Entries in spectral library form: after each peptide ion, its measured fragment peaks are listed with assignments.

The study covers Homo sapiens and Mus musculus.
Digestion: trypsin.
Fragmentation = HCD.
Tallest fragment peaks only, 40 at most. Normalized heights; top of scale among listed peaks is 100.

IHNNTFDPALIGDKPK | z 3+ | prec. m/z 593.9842
[842.373,100] (b7),
[544.308,94] (y5),
[657.393,89] (y6),
[1010.468,63] (b9),
[770.478,58] (y7),
[129.102,50] (y1-H2O),
[120.081,42] (immonium F),
[938.567,34] (y9),
[244.166,32] (y2),
[251.150,28] (b2),
[469.787,27] (y9²⁺),
[169.097,26] (internal PA),
[841.519,21] (y8),
[421.693,20] (b7²⁺),
[141.102,19] (internal PA-CO),
[580.282,19] (b5),
[1123.552,18] (b10),
[110.071,17] (immonium H),
[372.261,17] (y3),
[199.180,16],
[166.061,16],
[470.218,16] (b8²⁺),
[562.274,15] (b10²⁺),
[147.113,15] (y1),
[729.292,15],
[282.181,13] (internal PAL),
[136.076,13],
[825.358,13] (b7-NH3),
[824.368,12] (b7-H2O),
[283.140,12],
[173.128,12],
[939.585,11],
[727.354,11] (b6),
[116.070,10],
[226.154,10] (y2-H2O),
[414.236,9] (internal IGDK),
[263.102,9] (internal FD),
[961.494,9],
[260.196,9],
[334.176,8]
Estimated confidence: 99%

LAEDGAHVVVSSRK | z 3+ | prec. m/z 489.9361
[677.857,100] (y13²⁺),
[642.338,69] (y12²⁺),
[157.133,61] (a2),
[675.415,49] (y6),
[185.128,42] (b2),
[613.813,36],
[633.333,32] (y12-H2O²⁺),
[110.071,29] (immonium H),
[774.485,28] (y7),
[577.817,27] (y11²⁺),
[456.274,25] (y8²⁺),
[520.304,24] (y10²⁺),
[129.102,24] (y1-H2O),
[576.346,22] (y5),
[477.276,19] (y4),
[578.309,17],
[147.113,14] (y1),
[911.547,12] (y8),
[130.086,11] (y1-NH3),
[569.290,11],
[136.076,9],
[609.255,9],
[510.195,8],
[173.092,8] (internal AE-CO),
[581.227,8],
[680.298,8],
[668.850,7] (y13-H2O²⁺),
[547.315,6],
[215.139,6],
[201.086,6] (internal AE),
[484.249,6],
[578.793,6],
[492.186,5],
[779.370,5],
[480.228,4],
[249.160,4],
[485.761,4],
[175.119,4],
[448.249,4],
[708.331,4]
Estimated confidence: 99%